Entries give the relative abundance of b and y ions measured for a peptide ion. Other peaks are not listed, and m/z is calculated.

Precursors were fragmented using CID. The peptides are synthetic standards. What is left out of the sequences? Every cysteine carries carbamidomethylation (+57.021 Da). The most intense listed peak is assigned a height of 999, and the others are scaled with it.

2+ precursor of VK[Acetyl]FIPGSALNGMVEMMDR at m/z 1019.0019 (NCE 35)
417.250[250] <b3>
421.186[30] <y3>
478.284[10] <b9²⁺>
530.334[240] <b4>
552.227[70] <y4>
598.267[20] <y10²⁺>
627.386[10] <b5>
629.337[10] <b12²⁺>
677.302[10] <y12²⁺>
678.871[20] <b13²⁺>
681.269[90] <y5>
684.408[20] <b6>
705.812[10] <y13²⁺>
743.392[50] <b14²⁺>
754.339[110] <y14²⁺>
771.440[40] <b7>
780.338[60] <y6>
808.912[50] <b15²⁺>
810.881[30] <y15²⁺>
842.477[40] <b8>
884.415[320] <y16²⁺>
911.378[50] <y7>
931.946[20] <b17²⁺>
955.561[140] <b9>
968.400[90] <y8>
969.468[100] <y17²⁺>
1069.604[70] <b10>
1082.443[70] <y9>
1195.527[50] <y10>
1257.666[40] <b12>
1266.564[40] <y11>
1353.596[40] <y12>
1356.734[80] <b13>
1410.617[20] <y13>
1485.777[40] <b14>
1507.670[999] <y14>
1620.754[50] <y15>
1747.858[30] <b16>
1767.823[80] <y16>
1862.885[20] <b17>

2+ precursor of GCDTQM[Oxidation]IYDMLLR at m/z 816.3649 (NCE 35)
288.203[272] <y2>
333.086[65] <b3>
401.287[415] <y3>
434.134[195] <b4>
462.255[13] <y7²⁺>
532.328[765] <y4>
535.772[26] <y8²⁺>
562.193[91] <b5>
599.802[78] <y9²⁺>
647.354[908] <y5>
650.325[143] <y10²⁺>
707.839[182] <y11²⁺>
709.228[234] <b6>
810.418[999] <y6>
822.312[39] <b7>
923.502[558] <y7>
985.375[415] <b8>
1070.537[882] <y8>
1100.402[234] <b9>
1198.596[376] <y9>
1231.443[234] <b10>
1299.644[169] <y10>
1344.527[311] <b11>
1414.671[208] <y11>
1457.611[272] <b12>

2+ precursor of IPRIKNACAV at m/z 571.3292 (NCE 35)
189.123[20] <y2>
211.144[20] <b2>
331.668[20] <y6²⁺>
349.154[170] <y3>
361.737[10] <b6²⁺>
367.245[150] <b3>
388.210[30] <y7²⁺>
397.256[100] <b7²⁺>
420.191[210] <y4>
466.261[50] <y8²⁺>
477.271[619] <b8²⁺>
480.329[110] <b4>
512.790[999] <b9²⁺>
514.787[629] <y9²⁺>
534.234[50] <y5>
608.424[290] <b5>
662.329[50] <y6>
722.467[180] <b6>
775.413[80] <y7>
793.504[320] <b7>
931.514[30] <y8>
953.535[30] <b8>
1028.567[30] <y9>